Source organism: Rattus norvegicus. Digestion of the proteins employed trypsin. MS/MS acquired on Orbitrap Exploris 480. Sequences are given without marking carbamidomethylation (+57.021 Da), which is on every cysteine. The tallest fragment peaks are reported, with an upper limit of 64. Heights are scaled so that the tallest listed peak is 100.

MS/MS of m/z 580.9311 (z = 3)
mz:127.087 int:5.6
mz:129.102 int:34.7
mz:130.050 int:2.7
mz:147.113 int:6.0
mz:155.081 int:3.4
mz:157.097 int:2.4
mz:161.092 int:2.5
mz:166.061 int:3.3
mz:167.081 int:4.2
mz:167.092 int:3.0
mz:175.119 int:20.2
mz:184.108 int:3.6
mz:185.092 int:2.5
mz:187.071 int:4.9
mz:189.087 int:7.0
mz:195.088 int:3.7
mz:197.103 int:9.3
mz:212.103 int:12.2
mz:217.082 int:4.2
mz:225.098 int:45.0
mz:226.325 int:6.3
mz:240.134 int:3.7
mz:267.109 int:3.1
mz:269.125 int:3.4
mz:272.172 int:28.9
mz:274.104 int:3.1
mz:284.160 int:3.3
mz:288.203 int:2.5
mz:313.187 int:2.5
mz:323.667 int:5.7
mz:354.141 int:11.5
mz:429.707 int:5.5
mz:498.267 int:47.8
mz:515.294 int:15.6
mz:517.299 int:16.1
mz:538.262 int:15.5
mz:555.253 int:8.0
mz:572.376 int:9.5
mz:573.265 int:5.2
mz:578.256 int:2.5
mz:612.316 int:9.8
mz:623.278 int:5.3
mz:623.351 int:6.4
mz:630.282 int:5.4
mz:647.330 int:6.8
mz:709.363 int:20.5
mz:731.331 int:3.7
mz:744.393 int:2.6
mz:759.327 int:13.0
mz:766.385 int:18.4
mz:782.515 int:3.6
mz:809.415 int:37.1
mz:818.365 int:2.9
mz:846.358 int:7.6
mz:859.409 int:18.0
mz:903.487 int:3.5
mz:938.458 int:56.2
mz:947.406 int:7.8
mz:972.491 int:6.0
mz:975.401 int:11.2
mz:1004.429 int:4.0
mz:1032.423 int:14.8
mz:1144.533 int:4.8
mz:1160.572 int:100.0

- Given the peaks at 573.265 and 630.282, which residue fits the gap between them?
  The two peaks differ by 57.017; this matches glycine (G), residue mass 57.021.

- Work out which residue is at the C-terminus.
  That is arginine (R).

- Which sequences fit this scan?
  ESRAEGESEGPNPEPR (prob. 99%)

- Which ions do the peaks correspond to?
  175.119: y1
189.087: a2
217.082: b2
269.125: int GPN
272.172: y2
274.104: int GES
498.267: y4
555.253: b5-H2O
573.265: b5
612.316: y5
630.282: b6
709.363: y6
731.331: a7
759.327: b7
766.385: y7
818.365: a8
846.358: b8
947.406: a9
975.401: b9
1004.429: a10
1032.423: b10
Likely interfering peptide: SHEGETAYIR (2+), giving b2 225.098, y2 288.203, b3 354.141, y5 623.351, y7 809.415, y8 938.458